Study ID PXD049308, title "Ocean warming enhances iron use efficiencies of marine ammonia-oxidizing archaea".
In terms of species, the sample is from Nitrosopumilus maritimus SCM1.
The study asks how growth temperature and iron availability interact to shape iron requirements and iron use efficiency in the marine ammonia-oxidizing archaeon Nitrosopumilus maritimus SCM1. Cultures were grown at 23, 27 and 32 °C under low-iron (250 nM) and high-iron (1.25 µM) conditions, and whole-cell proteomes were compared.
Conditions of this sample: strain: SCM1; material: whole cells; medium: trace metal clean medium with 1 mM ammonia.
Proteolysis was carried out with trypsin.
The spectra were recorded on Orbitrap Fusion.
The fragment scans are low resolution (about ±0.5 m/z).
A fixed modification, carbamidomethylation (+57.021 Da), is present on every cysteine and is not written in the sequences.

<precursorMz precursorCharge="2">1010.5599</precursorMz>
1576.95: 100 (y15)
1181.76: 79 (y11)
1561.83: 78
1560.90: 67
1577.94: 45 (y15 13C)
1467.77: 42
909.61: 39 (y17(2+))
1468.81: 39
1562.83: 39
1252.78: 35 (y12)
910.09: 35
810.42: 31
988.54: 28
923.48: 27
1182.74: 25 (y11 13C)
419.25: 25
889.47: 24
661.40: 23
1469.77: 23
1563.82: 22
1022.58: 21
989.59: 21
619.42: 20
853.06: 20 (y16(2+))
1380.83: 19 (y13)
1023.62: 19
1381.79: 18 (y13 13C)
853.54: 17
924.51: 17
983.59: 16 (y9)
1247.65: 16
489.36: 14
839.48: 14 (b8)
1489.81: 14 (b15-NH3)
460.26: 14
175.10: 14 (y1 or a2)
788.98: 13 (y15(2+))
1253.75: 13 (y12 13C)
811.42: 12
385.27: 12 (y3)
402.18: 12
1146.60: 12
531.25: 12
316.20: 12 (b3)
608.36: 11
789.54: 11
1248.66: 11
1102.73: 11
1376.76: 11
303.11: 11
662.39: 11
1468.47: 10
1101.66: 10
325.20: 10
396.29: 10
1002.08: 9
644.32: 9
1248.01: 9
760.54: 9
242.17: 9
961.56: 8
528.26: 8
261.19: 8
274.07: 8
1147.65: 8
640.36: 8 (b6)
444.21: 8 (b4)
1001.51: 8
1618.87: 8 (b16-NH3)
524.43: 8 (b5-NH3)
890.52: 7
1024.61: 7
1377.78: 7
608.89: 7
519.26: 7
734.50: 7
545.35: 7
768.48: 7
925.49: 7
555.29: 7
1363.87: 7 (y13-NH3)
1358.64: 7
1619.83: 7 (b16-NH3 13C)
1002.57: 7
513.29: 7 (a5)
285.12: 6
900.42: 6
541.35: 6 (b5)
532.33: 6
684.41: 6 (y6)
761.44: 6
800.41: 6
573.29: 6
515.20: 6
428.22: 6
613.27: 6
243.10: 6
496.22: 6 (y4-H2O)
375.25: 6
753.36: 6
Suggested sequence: SDIKPVQAPTPTTIGEPIR
Match confidence: 99%
Modified residues: none
Formula: C89H150N24O29
Precursor mass error: +2.6 ppm
Intensity explained: 34%
Backbone bonds with an ion: 10 of 18
From protein: Methionine synthase (Nmar_1267, A9A1I4)
Residues: 587-605
Protein's organism: Nitrosopumilus maritimus
Observed mass: 2019.105 Da
Order not fixed by the main ion series: S1-D2, P9-T10, P11-T13, I14-E16, P17-R19